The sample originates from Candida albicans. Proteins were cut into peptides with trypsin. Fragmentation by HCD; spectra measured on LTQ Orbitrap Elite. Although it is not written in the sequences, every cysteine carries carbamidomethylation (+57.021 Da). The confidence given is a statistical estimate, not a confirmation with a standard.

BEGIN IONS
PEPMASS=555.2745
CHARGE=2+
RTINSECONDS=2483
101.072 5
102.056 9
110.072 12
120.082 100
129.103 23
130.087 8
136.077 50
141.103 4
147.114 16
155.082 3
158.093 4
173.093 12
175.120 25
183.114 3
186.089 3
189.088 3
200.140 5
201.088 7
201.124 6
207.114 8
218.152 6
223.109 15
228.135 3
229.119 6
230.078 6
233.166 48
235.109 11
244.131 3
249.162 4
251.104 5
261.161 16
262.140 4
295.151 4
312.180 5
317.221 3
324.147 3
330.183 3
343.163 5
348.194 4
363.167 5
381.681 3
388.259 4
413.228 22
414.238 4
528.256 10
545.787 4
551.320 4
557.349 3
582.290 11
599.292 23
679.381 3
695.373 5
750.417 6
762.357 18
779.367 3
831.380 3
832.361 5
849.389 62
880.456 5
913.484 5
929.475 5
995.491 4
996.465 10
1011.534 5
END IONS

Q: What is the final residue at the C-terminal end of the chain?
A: R, arginine.

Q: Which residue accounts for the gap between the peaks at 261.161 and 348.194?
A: Between the peaks lies a gap of 87.033, matching serine (S), for which the residue mass is 87.032.

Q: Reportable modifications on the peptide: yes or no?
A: No, none to report.

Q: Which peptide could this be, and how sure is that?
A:
  LFSYADTHR	confident, 99%

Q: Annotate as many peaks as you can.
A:
* 110.072 = immonium H
* 120.082 = immonium F
* 136.077 = immonium Y
* 158.093 = y1-17
* 175.120 = y1
* 207.114 = internal FS-28
* 223.109 = internal SY-28
* 233.166 = a2
* 235.109 = internal FS
* 251.104 = internal SY
* 261.161 = b2
* 295.151 = y2-17
* 312.180 = y2
* 330.183 = b3-18
* 348.194 = b3
* 381.681 = y6(2+)
* 413.228 = y3
* 528.256 = y4
* 582.290 = b5
* 599.292 = y5
* 762.357 = y6
* 831.380 = y7-18
* 832.361 = y7-17
* 849.389 = y7
* 996.465 = y8

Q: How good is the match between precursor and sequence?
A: The theoretical value, m/z 555.2724, yields a relative error of +3.9 ppm.